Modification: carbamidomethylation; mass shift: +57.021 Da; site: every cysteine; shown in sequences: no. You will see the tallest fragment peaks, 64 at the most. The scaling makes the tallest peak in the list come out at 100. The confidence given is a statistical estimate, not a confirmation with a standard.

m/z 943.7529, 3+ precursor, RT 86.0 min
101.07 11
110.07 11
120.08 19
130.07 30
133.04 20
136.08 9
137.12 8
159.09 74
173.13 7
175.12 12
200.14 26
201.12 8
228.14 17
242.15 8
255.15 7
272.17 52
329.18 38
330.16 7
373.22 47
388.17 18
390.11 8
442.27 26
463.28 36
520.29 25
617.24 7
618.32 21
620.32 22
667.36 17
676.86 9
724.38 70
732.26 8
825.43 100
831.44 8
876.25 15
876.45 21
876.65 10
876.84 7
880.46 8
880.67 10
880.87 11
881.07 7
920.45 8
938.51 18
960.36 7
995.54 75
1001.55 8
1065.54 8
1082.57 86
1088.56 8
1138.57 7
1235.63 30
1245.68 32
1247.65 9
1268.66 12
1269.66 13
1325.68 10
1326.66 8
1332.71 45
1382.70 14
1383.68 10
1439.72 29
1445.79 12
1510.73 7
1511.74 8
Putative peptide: NLCNDDGGGGGGSGTAGGGWSGITGFFTPR (prob. 0.99)
PTMs: only the fixed ones | Monoisotopic mass: 2828.2209 Da | Precursor error: +5.7 ppm | Explained intensity: 63% | Backbone bonds with an ion: 19 of 29 | Source protein: Tyrosine-protein kinase ABL2 (ABL2, P42684) | Location: 726-755 | Neutral mass: 2828.237 Da | Residues whose order the peaks leave open: N1-L2, N4-D5, G11-A16
Labelled peaks: {"y7": 825.43, "y10": 1082.57, "y9": 995.54, "imm(W)": 159.09, "y6": 724.38, "y2": 272.17, "y3": 373.22, "int. GITG": 329.18, "y14": 1439.72, "a2": 200.14, "y4": 520.29, "imm(C(cam))": 133.04, "imm(F)": 120.08, "y8": 938.51, "b3": 388.17, "y5": 667.36, "b2": 228.14, "y13": 1382.70, "y11 iso1": 1269.66, "y11": 1268.66, "y1": 175.12, "y12": 1325.68, "b6": 732.26, "y10-NH3": 1065.54, "int. CND": 390.11, "y2-NH3": 255.15, "b5": 617.24, "b10": 960.36}

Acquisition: Derived from Homo sapiens. Recorded for this sample: extract: whole proteome; method: triplex SILAC (light/medium/heavy), basic reversed-phase fractionation, Q Exactive; silac mix: light DMSO, medium lenalidomide 1 uM, heavy lenalidomide 10 uM; fraction: 23. Protease used: trypsin. Spectra were acquired by HCD fragmentation.